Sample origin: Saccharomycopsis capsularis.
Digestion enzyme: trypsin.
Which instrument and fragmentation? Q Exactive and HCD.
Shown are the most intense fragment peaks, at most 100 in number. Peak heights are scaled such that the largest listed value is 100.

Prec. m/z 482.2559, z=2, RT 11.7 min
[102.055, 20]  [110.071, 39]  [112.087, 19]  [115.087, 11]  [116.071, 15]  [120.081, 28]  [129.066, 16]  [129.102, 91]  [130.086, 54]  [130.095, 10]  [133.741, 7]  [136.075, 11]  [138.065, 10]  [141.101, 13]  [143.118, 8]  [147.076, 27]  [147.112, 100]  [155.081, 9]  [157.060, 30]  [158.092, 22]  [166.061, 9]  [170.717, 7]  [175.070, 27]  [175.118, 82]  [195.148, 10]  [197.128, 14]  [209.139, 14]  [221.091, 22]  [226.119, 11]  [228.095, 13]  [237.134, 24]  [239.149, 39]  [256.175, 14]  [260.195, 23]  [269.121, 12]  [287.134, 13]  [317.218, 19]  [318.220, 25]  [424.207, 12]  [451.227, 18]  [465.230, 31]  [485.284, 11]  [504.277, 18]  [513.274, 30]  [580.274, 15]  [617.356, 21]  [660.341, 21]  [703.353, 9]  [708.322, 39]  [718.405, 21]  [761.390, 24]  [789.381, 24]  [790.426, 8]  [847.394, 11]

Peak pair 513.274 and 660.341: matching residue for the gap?
The distance between the peaks is 147.067, which fits the residue mass of phenylalanine (F), 147.068.

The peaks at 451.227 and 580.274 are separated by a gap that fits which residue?
The match is glutamate (E): gap 129.047, residue mass 129.043.

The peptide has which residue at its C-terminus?
Arginine, written R.

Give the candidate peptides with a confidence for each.
- VRQEFER (98%)

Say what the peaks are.
175.118	y1
451.227	y3
580.274	y4
708.322	y5
256.175	b2
513.274	b4
660.341	b5
789.381	b6
158.092	y1-NH3
287.134	y2-NH3
847.394	y6-NH3
424.207	y6-NH3²⁺
239.149	b2-NH3
761.390	a6
102.055	E immonium
112.087	R-NH3 immonium
120.081	F immonium

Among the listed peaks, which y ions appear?
y1, y3, y4 and y5.